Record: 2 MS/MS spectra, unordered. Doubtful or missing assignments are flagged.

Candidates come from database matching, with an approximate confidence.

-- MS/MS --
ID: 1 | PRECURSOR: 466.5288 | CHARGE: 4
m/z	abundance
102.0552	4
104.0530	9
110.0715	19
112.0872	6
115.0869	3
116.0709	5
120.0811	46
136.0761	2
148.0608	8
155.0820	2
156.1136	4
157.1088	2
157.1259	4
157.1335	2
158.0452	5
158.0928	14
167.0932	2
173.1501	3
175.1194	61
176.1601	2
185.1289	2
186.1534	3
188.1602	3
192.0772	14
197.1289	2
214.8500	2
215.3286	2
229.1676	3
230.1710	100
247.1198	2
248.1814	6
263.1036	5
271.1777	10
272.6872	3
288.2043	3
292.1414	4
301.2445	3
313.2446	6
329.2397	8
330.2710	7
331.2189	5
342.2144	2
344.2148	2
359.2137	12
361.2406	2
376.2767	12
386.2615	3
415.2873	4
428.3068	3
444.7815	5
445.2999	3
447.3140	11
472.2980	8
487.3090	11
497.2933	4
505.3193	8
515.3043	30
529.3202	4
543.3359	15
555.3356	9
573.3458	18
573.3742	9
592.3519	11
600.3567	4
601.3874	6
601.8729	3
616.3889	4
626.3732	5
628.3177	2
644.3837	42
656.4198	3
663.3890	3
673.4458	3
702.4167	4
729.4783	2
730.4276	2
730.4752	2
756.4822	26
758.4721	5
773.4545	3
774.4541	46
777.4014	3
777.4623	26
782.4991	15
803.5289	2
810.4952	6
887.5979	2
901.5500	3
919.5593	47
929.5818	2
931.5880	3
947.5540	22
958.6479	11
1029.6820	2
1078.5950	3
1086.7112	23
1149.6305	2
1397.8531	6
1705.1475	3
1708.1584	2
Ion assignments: F immonium (120.0811), tag ion (230.1710), y3++ (272.6872), y1 (376.2767), y2 (447.3140), a2 (487.3090), b2-H2O (497.2933), b2 (515.3043), y4 (601.3874), b4 (777.4014), y5 (958.6479), y6 (1029.6820), y7 (1086.7112)
Top candidate: (tmt)-GK(succ)FDGAK(tmt)GPAK(tmt)
Confidence: moderate
Measured neutral mass: 1862.086 Da

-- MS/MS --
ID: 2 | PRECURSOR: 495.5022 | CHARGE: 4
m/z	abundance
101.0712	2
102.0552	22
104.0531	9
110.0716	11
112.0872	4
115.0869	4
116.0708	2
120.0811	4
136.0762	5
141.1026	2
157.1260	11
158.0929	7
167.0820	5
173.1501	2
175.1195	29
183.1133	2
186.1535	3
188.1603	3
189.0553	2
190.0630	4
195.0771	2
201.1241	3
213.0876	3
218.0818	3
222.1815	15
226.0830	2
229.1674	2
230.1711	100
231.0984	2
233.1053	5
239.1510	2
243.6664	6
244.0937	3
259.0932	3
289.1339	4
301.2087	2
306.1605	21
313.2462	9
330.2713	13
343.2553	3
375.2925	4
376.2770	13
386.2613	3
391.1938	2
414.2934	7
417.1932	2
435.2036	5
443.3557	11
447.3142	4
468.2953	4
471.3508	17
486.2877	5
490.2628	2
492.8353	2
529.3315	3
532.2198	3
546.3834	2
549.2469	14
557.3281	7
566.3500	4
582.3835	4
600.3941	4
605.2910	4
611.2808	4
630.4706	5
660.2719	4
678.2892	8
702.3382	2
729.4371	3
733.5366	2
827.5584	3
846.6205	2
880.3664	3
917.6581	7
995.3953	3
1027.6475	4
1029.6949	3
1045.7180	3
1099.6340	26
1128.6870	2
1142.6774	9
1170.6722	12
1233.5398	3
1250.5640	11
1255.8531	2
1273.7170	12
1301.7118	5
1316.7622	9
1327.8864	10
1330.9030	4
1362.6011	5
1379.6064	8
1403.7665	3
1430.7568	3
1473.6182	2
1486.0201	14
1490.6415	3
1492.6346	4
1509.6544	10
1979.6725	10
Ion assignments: E immonium (102.0552), M immonium (104.0531), R-NH3 immonium (112.0872), y1-NH3 (158.0929), y1 (175.1195), tag ion (230.1711), y2-NH3 (289.1339), y2 (306.1605), a1 (330.2713), y3-H2O (417.1932), y3 (435.2036), a2 (443.3557), b2 (471.3508), y4-NH3 (532.2198), y4 (549.2469), b3-H2O (582.3835), b3 (600.3941), y5 (678.2892), b4 (729.4371), y7 (880.3664), y8 (995.3953), b7 (1099.6340), a8 (1142.6774), b8 (1170.6722), y10-NH3 (1233.5398), y10 (1250.5640), a9 (1273.7170), b9 (1301.7118), y11 (1379.6064), b10 (1430.7568), y12-H2O (1490.6415)
Top candidate: K(tmt)IEEVRDAMENEMR
Confidence: moderate
Runners-up: (tmt)-KIEEVRDAMENEMR (very weak)
The peaks do not settle the modification site.
From protein: MICOS complex subunit MIC60 (IMMT, Q16891)
Measured neutral mass: 1977.980 Da

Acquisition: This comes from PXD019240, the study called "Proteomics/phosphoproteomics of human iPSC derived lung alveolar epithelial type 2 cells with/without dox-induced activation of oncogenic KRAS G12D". The biological material was derived from Homo sapiens. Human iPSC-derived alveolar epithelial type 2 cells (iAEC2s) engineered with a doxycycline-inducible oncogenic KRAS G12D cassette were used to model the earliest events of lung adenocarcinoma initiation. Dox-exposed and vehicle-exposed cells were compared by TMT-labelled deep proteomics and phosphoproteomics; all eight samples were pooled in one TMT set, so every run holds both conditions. Digestion of the proteins employed trypsin. Analysis was carried out on Q Exactive HF-X. Note that fragments of known charge are reported as if singly charged.